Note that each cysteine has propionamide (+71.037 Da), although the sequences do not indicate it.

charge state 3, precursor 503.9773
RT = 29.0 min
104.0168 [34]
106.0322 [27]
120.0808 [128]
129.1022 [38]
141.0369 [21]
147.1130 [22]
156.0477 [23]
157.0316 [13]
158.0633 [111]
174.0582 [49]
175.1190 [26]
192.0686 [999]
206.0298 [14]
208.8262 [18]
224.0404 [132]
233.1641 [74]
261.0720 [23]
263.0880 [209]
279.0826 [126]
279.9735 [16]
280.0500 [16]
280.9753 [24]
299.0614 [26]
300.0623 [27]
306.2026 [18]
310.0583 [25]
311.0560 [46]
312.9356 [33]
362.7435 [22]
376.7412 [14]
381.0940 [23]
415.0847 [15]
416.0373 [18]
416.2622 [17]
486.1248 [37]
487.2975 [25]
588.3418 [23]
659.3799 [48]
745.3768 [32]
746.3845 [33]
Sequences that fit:
#1 SGRKPILVATAVAAR, 0.90
Calculated mass: 1508.9151 Da
Mass error: -3.3 ppm
Matched intensity: 6%
Bonds covered: 6 of 14
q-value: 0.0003
Protein's organism: Mus musculus
Measured neutral mass: 1508.910 Da
Order not fixed by the main ion series: S1-L7, V12-A14
Peaks accounted for:
y1 175.12
b7++ 376.74
y4 416.26
y5 487.30
y6 588.34
y7 659.38

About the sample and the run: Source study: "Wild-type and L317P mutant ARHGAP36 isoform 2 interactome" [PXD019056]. Taxonomy: Mus musculus. Experimental condition: strain: NIH-3T3; material: fibroblast cells; treatment: retroviral transduction of ARHGAP36-LAP; time: 24 hours after transduction; medium: DMEM with 10% calf serum; extract: LAP tandem affinity purification (anti-GFP and S-protein beads), on-bead digest. The protein sample was treated with trypsin for digestion.